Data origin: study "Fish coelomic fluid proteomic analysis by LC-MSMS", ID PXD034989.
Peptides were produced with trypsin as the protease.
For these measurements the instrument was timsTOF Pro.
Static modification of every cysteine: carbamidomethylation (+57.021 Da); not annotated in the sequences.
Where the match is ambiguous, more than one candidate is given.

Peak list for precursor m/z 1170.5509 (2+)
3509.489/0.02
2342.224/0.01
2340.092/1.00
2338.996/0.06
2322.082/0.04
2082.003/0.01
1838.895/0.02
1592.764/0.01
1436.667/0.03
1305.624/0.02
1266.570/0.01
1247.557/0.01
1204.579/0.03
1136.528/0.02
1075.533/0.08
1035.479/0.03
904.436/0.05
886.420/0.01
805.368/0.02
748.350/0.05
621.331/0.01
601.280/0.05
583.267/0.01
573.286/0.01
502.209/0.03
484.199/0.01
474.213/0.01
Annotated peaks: 621.33: y5, 1075.53: y9, 1204.58: y10, 1305.62: y11, 1436.67: y12, 1592.76: y14, 1838.90: y16, 2082.00: y19, 502.21: b5, 601.28: b6, 748.35: b7, 805.37: b8, 904.44: b9, 1035.48: b10, 1136.53: b11, 484.20: b5-H2O, 583.27: b6-H2O, 886.42: b9-H2O, 1247.56: b12-H2O, 474.21: a5, 573.29: a6, 2340.09: p
Candidate: EESGVVFGVMTEPDLEELGFR
Chance of being right: 99%
Mods: none
Molecular formula: C103H158N24O36S
Calculated mass: 2339.0991 Da
Intensity explained: 91%
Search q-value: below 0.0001
Residues whose order the peaks leave open: S3-V5, P13-E16, E17-R21